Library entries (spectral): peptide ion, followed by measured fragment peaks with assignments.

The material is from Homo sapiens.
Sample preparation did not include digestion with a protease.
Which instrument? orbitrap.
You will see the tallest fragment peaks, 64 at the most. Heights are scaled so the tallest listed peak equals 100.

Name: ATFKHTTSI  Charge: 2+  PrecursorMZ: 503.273
{70.0656, 9%}
{72.0815, 13%}
{74.0611, 24%} imm. T
{83.0612, 10%}
{84.0819, 10%} imm. K-NH3
{86.0971, 87%} imm. L/I
{100.0764, 26%}
{110.0608, 10%}
{110.0719, 14%} imm. H
{120.0811, 57%} imm. F
{127.0871, 18%}
{129.1026, 40%}
{132.1023, 58%} y1
{145.0976, 82%} a2
{155.0815, 6%} b2-H2O
{161.0929, 6%} int. TS-CO
{167.0556, 9%}
{173.0926, 77%} b2
{173.1291, 35%}
{189.0878, 19%} int. TS
{201.0882, 13%}
{201.1228, 14%} y2-H2O
{203.1023, 7%} int. TT
{213.1230, 8%}
{216.8569, 12%}
{219.1344, 100%} y2
{221.1284, 11%}
{231.1255, 23%}
{239.1139, 12%} int. HT
{276.1704, 14%} int. FK
{299.0639, 16%}
{302.1489, 9%} b3-H2O
{334.6796, 10%} b6-H2O 2+
{363.1916, 10%}
{371.2034, 10%}
{372.1961, 9%}
{415.7115, 8%}
{437.7258, 16%} b8 2+
{472.7460, 8%}
{540.2789, 7%} y5-H2O
{558.2883, 21%} y5
{567.3066, 37%} b5-H2O
{597.3126, 18%}
{615.3243, 14%}
{639.3522, 13%}
{668.3541, 17%} b6-H2O
{684.3453, 17%}
{686.3733, 63%}
{702.3539, 13%}
{751.3782, 23%}
{769.3963, 64%} b7-H2O
{787.4105, 17%} b7
{806.4127, 8%}
{833.4543, 89%} y7
{838.4188, 23%}
{856.4344, 54%} b8-H2O
{874.4458, 7%} b8
{892.4498, 22%}
{916.4854, 22%} y8-H2O
{934.5028, 65%} y8
{961.5017, 9%}
{969.5118, 28%}
{987.5273, 42%}
{1005.5503, 87%}
Assignment confidence: 99%

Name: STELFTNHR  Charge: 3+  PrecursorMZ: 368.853
{84.0448, 12%} imm. E-H2O
{84.0815, 8%}
{86.0970, 32%} imm. L/I
{88.0399, 15%}
{98.0604, 9%}
{104.0534, 8%}
{110.0717, 14%} imm. H
{112.0872, 7%} imm. R-NH3
{115.0871, 5%}
{116.0712, 30%}
{120.0811, 48%} imm. F
{126.0554, 7%}
{129.1025, 14%}
{136.0757, 4%}
{143.0819, 17%}
{144.0658, 33%}
{161.0920, 17%} a2
{171.0768, 11%} b2-H2O
{175.1194, 44%} y1
{185.0919, 6%}
{189.0874, 36%} b2
{197.1289, 9%}
{199.0720, 6%}
{203.1028, 17%} int. TE-CO
{213.0876, 4%} int. TE-H2O
{215.1395, 21%} int. EL-CO
{216.8382, 4%}
{217.0824, 8%}
{231.0968, 6%} int. TE
{233.1650, 7%}
{241.1915, 7%}
{243.1346, 5%} int. EL
{257.1245, 5%}
{264.1365, 5%} y4 2+
{279.1349, 4%}
{300.1203, 4%} b3-H2O
{312.1783, 20%} y2
{322.1822, 6%}
{347.1938, 4%}
{350.1731, 7%}
{391.1820, 15%}
{408.7368, 8%}
{426.2194, 16%} y3
{494.2821, 6%}
{494.7797, 8%}
{510.2425, 5%} y4-NH3
{527.2701, 40%} y4
{572.3326, 7%}
{657.3160, 5%} y5-NH3
{674.3389, 67%} y5
{684.3929, 7%}
{712.3899, 7%}
{762.4868, 10%}
{787.4197, 18%} y6
{798.4342, 6%}
{815.4615, 40%}
{869.4890, 16%}
{886.5023, 100%}
{898.4493, 13%} y7-H2O
{998.5353, 4%}
{1015.4642, 12%}
{1025.5251, 7%}
{1041.4813, 7%}
{1059.4883, 10%}
Assignment confidence: 99%

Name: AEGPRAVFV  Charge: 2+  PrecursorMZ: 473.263
{70.0659, 11%} imm. P
{72.0815, 88%} imm. V
{74.0611, 3%}
{84.0457, 6%} imm. E-H2O
{84.0815, 10%}
{86.0974, 42%}
{101.0718, 2%}
{102.0556, 19%} imm. E
{104.0533, 2%}
{110.0719, 3%}
{118.0868, 47%} y1
{120.0812, 100%} imm. F
{129.1028, 12%}
{132.1021, 12%}
{136.0755, 3%}
{141.0660, 2%}
{143.1179, 2%}
{155.0820, 9%} int. GP
{157.1332, 4%}
{159.0766, 3%} int. EG-CO
{173.0927, 38%} a2
{173.1286, 3%}
{183.1127, 2%}
{185.1650, 6%}
{187.0717, 2%} int. EG
{197.1292, 3%}
{201.0877, 23%} b2
{201.1230, 19%}
{213.1603, 6%}
{216.7750, 2%}
{219.1527, 4%}
{229.1190, 19%}
{243.1344, 13%}
{258.1091, 2%} b3
{265.1554, 36%} y2
{300.6840, 2%}
{314.2065, 4%}
{332.2154, 2%}
{341.1862, 2%} b7 2+
{453.2920, 4%}
{481.2904, 8%}
{498.3107, 2%}
{511.2621, 3%} b5
{516.3151, 3%}
{554.3016, 5%} a6
{582.3005, 11%} b6
{600.3602, 5%}
{610.3347, 1%}
{617.3633, 18%}
{628.3590, 11%}
{635.3607, 3%}
{653.3739, 72%} a7
{680.3850, 1%}
{681.3685, 72%} b7
{688.4135, 5%} y6
{699.3985, 2%}
{716.4320, 29%}
{745.4364, 60%} y7
{800.4386, 37%} a8
{828.4396, 45%} b8
{845.4801, 6%}
{846.4658, 3%}
{874.4781, 3%} y8
{1156.6345, 8%}
Assignment confidence: 99%